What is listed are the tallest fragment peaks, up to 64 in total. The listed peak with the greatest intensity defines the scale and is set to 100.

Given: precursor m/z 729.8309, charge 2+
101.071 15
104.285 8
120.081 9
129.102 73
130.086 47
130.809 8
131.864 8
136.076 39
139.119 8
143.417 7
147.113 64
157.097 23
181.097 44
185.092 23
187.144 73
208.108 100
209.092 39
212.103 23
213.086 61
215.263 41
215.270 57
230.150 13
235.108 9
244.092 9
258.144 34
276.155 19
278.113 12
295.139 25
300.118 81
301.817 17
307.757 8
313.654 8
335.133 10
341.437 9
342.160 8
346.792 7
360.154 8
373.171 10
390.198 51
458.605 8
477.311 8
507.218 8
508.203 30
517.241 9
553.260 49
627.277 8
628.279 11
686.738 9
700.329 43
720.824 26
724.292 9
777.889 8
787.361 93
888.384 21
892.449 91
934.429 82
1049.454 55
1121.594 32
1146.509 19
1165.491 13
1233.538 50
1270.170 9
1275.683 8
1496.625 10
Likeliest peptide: QPSPDFSFYNEK
Confidence in the match: 0.99
Modified residues: none; Calculated mass: 1457.6463 Da; Precursor error: +0.6 ppm; Share of listed intensity explained: 68%; Cleavages seen: 10 of 11; Protein match: Glucose-1-phosphate adenylyltransferase (glgC, P52415); Location: 285-296; Taxon: Synechocystis sp.
Identified fragments: [(147.113, "y1"), (276.155, "y2"), (390.198, "y3"), (553.260, "y4"), (700.329, "y5"), (787.361, "y6"), (934.429, "y7"), (1049.454, "y8"), (1146.509, "y9"), (1233.538, "y10"), (129.102, "y1-H2O"), (130.086, "y1-NH3"), (258.144, "y2-H2O"), (373.171, "y3-NH3"), (208.108, "b2-H2O"), (209.092, "b2-NH3"), (295.139, "b3-H2O"), (507.218, "b5-H2O"), (508.203, "b5-NH3"), (888.384, "b8-H2O"), (1165.491, "b10-H2O"), (101.071, "a1"), (720.824, "precursor-H2O²⁺"), (157.097, "int PS-CO"), (185.092, "int PS"), (213.086, "int PD"), (235.108, "int FS"), (244.092, "int NE"), (278.113, "int YN"), (300.118, "int SPD"), (360.154, "int PDF"), (120.081, "imm F"), (136.076, "imm Y")]

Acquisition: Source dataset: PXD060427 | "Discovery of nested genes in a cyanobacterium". The sample was sourced from Synechocystis sp. PCC 6803. Sample details: strain: PCC 6803 wild type; material: cells; genotype: wild type carrying rhamnose-inducible FLAG-tagged protein plasmid; medium: CD medium, high-density cultivation; time: 24 h after rhamnose induction; extract: anti-FLAG co-immunoprecipitation eluate. The peptides come from proteins digested with trypsin. Measurements were performed with Q Exactive HF as the instrument. Charge deconvolution was applied to those fragments whose charge was readable.